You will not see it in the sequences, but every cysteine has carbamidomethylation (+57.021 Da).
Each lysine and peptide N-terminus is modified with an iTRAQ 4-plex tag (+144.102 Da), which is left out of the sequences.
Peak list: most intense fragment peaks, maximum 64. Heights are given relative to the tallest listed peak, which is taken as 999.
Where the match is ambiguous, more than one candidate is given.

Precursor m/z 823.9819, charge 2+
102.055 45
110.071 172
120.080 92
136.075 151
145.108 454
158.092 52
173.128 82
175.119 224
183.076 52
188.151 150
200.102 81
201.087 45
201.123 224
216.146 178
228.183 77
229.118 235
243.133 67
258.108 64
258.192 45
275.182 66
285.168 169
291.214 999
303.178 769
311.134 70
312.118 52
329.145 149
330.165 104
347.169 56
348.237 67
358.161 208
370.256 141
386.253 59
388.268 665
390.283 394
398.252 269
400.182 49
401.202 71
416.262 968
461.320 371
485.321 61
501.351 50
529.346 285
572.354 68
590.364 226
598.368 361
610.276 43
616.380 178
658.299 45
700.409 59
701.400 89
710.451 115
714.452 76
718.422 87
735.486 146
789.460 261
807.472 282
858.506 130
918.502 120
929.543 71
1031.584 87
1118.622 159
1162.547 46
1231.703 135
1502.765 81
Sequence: ASIISLEAQEAVK
Match probability: 99%
Mods: only the fixed ones
Elemental formula: C67[13C]6H127N17[15N]2O23
Calculated monoisotopic mass: 1645.9494 Da
Error: -0.1 ppm
Share of listed intensity explained: 78%
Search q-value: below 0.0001
From protein: Dynein, axonemal, heavy chain 6 (Dnah6, E9Q0B6)
Location: 115-127
Protein's organism: Mus musculus
Order not shown by the fragments: none
Fragment ions:
* 291.21 = y1
* 416.26 = b3
* 303.18 = b2
* 388.27 = a3
* 145.11 = cleaved tag
* 390.28 = y2
* 461.32 = y3
* 598.37 = b5-H2O
* 529.35 = b4
* 398.25 = b3-H2O
* 789.46 = y6
* 590.36 = y4
* 201.12 = int SI
* 616.38 = b5
* 216.15 = b1
* 285.17 = b2-H2O
* 1118.62 = y9
* 188.15 = a1
* 329.15 = int EAQ
* 1231.70 = y10
* 858.51 = b7
* 918.50 = y7
* 330.17 = int SLE
* 701.40 = y5-NH3
* 718.42 = y5
* 1031.58 = y8
* 173.13 = int SI-CO
* 200.10 = int AQ
* 401.20 = int SLEA
* 929.54 = b8
* 311.13 = int EAQ-H2O
* 572.35 = y4-H2O
* 243.13 = int LE
* 275.18 = a2
* 258.11 = int QE
* 700.41 = y5-H2O
* 183.08 = int EA-H2O
* 501.35 = a4
* 400.18 = int AQEA
* 102.06 = immonium E
* 201.09 = int EA

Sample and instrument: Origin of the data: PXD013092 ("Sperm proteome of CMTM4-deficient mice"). Sampled organism(s): Mus musculus. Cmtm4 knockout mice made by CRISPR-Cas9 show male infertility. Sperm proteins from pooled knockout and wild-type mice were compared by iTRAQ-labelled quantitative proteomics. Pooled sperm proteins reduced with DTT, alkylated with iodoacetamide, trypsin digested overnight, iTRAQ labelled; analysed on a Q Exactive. Sample conditions: material: sperm; itraq mix: Cmtm4 knockout and wild type. Proteolytic enzyme: trypsin. Data acquired on Q Exactive.